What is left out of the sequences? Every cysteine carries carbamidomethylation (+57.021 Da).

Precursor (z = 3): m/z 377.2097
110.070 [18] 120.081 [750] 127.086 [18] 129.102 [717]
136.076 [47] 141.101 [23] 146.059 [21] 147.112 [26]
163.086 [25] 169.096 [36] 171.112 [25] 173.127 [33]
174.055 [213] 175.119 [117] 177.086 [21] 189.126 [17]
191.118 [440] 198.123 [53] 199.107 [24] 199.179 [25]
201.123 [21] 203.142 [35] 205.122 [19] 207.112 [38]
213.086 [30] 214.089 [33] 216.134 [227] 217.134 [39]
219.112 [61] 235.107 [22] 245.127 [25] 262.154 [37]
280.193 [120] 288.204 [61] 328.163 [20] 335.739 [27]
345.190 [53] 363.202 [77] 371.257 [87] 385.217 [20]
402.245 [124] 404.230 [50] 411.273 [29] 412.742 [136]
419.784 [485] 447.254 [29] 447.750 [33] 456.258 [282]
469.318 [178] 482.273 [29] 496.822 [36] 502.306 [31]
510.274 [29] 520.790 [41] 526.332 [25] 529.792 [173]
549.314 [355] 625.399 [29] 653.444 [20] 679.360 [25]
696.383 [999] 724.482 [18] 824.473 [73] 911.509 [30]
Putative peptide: AFSKFFNLR
Chance of being right: 99%
Chemical formula: C55H80N14O12
Calculated monoisotopic mass: 1128.6080 Da
Mass error: -0.7 ppm
Matched intensity: 61%
Observed mass: 1128.607 Da
Residues the ladder does not order: none
Fragment ions: 175.12 y1, 288.20 y2, 402.25 y3, 549.31 y4, 696.38 y5, 824.47 y6, 412.74 y6 2+, 911.51 y7, 456.26 y7 2+, 529.79 y8 2+, 219.11 b2, 385.22 y3-NH3, 679.36 y5-NH3, 404.23 y6-NH3 2+, 447.25 y7-H2O 2+, 520.79 y8-H2O 2+, 191.12 a2, 198.12 internal-SK-H2O, 207.11 internal-FS-CO, 216.13 internal-SK, 235.11 internal-FS, 345.19 internal-FSK-H2O, 363.20 internal-FSK, 510.27 internal-FSKF, 120.08 imm(F)

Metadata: Sample conditions: run type: standard. Tandem mass spectra were obtained by HCD. These are synthetic peptides, not a digest.